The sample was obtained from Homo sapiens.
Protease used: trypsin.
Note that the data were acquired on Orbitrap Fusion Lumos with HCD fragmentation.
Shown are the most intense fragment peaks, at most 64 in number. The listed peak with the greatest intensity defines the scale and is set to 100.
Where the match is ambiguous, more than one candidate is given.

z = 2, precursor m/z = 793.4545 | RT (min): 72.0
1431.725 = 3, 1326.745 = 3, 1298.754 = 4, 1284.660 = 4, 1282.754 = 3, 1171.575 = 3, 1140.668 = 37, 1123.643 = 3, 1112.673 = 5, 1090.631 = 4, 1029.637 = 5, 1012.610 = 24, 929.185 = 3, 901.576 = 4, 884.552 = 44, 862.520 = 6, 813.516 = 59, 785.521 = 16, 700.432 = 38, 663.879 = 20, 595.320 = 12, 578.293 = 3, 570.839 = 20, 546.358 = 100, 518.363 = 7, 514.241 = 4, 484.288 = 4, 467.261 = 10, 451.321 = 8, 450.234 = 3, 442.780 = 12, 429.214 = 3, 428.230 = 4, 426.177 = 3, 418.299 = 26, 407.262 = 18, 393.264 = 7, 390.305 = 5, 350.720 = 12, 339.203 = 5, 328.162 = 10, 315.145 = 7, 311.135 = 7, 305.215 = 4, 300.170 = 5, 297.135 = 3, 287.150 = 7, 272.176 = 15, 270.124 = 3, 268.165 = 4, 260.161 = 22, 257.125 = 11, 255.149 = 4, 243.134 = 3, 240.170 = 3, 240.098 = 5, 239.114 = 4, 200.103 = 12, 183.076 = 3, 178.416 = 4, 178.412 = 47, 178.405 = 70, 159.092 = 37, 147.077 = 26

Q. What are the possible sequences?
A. [TMTpro]-LQPGIAQQWIQ - 99%

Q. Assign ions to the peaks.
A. 147.077 -> y1, 159.092 -> immonium W, 200.103 -> int(AQ), 243.134 -> y2-NH3, 257.125 -> int(QQ), 260.161 -> y2, 268.165 -> int(PGI), 272.176 -> int(WI-CO), 287.150 -> int(QW-CO), 300.170 -> int(WI), 305.215 -> intact tag, 315.145 -> int(QW), 328.162 -> int(AQQ), 339.203 -> int(PGIA), 390.305 -> a1, 418.299 -> b1, 428.230 -> y3-H2O, 429.214 -> y3-NH3, 467.261 -> int(PGIAQ), 514.241 -> int(AQQW), 518.363 -> a2, 546.358 -> b2, 595.320 -> int(PGIAQQ), 700.432 -> b4, 785.521 -> a5, 813.516 -> b5, 884.552 -> b6, 1012.610 -> b7, 1112.673 -> a8, 1123.643 -> b8-NH3, 1140.668 -> b8, 1298.754 -> a9, 1326.745 -> b9